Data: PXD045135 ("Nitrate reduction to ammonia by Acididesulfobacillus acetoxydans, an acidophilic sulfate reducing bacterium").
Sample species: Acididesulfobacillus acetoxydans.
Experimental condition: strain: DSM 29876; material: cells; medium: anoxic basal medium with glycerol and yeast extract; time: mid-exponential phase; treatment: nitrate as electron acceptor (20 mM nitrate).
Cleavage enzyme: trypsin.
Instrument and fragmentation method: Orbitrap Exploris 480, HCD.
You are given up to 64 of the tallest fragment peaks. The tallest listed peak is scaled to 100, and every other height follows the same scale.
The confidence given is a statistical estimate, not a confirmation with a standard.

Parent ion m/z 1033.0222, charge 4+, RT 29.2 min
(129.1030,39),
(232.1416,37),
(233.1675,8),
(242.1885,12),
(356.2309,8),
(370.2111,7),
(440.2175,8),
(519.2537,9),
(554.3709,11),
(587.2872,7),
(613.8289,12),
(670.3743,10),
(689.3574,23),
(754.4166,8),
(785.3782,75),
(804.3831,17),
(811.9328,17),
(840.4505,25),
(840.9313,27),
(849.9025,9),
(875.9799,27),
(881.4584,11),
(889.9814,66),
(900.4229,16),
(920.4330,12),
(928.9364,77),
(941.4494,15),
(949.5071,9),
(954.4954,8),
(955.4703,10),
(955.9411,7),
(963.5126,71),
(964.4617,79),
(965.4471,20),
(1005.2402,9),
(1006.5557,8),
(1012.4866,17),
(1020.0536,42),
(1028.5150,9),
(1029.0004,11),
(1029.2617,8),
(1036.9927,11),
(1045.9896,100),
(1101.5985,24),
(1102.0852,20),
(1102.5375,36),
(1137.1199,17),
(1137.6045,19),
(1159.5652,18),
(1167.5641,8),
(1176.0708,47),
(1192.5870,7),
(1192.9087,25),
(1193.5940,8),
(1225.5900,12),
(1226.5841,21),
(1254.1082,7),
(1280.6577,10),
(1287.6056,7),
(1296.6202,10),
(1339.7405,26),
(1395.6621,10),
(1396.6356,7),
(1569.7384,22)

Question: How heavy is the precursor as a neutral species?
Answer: Neutral mass: 4128.060 Da; formula: (m/z − 1.00728) × 4.

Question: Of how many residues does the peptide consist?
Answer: Peptide length = 39 residues.

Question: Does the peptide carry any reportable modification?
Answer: Modifications to report: none.

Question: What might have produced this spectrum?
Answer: IKNVVSGERQDLPADGVFIYAGTEPNAQFAHDGLTADGR [99%]

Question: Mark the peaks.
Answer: y2 = 232.1416, y5 = 519.2537, y7 = 689.3574, y8 = 804.3831, y9 = 941.4494, y10 = 1012.4866, y11 = 1159.5652, y12 = 1287.6056, y15 = 1569.7384, y15 2+ = 785.3782, y16 2+ = 849.9025, y17 2+ = 900.4229, y18 2+ = 928.9364, y19 2+ = 964.4617, y20 2+ = 1045.9896, y21 2+ = 1102.5375, y22 2+ = 1176.0708, y23 2+ = 1225.5900, y24 2+ = 1254.1082, y27 2+ = 1395.6621, y34 3+ = 1192.5870, y37 3+ = 1296.6202, b2 = 242.1885, b3 = 356.2309, b5 = 554.3709, b11 2+ = 613.8289, b12 = 1339.7405, b12 2+ = 670.3743, b14 2+ = 754.4166, b15 2+ = 811.9328, b16 2+ = 840.4505, b17 2+ = 889.9814, b18 2+ = 963.5126, b19 2+ = 1020.0536, b20 2+ = 1101.5985, b21 2+ = 1137.1199, b24 2+ = 1280.6577, y18-NH3 2+ = 920.4330, y19-NH3 2+ = 955.9411, y20-H2O 2+ = 1036.9927, y22-NH3 2+ = 1167.5641, b17-NH3 2+ = 881.4584, b18-H2O 2+ = 954.4954, p-H2O 4+ = 1028.5150, internal-PADGV = 440.2175, internal-PADGVF = 587.2872

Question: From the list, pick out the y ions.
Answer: y2, y5, y7, y8, y9, y10, y11, y12, y15, y16, y17, y18, y19, y20, y21, y22, y23, y24, y27, y34 and y37.